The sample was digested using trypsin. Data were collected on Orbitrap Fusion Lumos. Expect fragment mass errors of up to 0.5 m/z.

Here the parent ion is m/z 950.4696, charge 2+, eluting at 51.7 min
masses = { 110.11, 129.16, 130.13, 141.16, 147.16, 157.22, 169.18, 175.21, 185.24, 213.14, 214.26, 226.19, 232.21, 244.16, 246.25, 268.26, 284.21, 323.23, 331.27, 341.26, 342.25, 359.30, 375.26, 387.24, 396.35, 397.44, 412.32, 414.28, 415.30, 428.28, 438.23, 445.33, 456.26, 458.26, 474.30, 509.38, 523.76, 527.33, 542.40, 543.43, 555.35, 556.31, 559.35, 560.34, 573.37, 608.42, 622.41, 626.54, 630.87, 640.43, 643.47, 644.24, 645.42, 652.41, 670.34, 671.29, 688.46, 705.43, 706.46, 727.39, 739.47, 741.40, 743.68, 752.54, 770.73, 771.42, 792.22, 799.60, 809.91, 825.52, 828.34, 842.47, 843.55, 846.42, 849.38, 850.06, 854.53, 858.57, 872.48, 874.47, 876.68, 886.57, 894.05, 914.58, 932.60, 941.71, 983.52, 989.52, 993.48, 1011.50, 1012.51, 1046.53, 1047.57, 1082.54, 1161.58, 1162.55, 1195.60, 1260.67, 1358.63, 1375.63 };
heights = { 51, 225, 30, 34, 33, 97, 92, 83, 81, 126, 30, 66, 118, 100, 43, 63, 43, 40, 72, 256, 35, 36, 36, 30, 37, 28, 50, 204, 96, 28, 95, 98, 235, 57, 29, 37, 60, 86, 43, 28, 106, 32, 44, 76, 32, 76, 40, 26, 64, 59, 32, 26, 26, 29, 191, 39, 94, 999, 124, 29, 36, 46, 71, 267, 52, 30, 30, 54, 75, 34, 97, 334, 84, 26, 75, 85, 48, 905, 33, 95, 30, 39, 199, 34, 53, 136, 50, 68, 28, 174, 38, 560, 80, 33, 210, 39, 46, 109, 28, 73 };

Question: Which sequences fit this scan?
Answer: IAPDKDVDGFHPYNVGR (0.99)

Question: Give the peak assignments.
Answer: 175.21 [y1] | 232.21 [y2] | 331.27 [y3] | 445.33 [y4] | 608.42 [y5] | 705.43 [y6] | 842.47 [y7] | 989.52 [y8] | 1046.53 [y9] | 523.76 [y9^2+] | 1161.58 [y10] | 1260.67 [y11] | 630.87 [y11^2+] | 1375.63 [y12] | 752.54 [y13^2+] | 809.91 [y14^2+] | 858.57 [y15^2+] | 894.05 [y16^2+] | 185.24 [b2] | 640.43 [b6] | 739.47 [b7] | 854.53 [b8] | 456.26 [b9^2+] | 1195.60 [b11] | 428.28 [y4-NH3] | 825.52 [y7-NH3] | 1358.63 [y12-NH3] | 622.41 [b6-H2O] | 157.22 [a2] | 688.46 [y12^2+ or y6-NH3] | 941.71 [prec-H2O^2+] | 110.11 [H immonium] | 706.46 [y6 isotope] | 843.55 [y7 isotope] | 1047.57 [y9 isotope] | 1162.55 [y10 isotope]

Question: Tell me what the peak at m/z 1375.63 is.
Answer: At m/z 1375.63: y12, corresponding to the last 12 residues (DVDGFHPYNVGR), charge 1+.

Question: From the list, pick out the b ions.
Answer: b2, b6, b7, b8, b9 and b11.

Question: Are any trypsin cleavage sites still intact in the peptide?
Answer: 1 (after K5).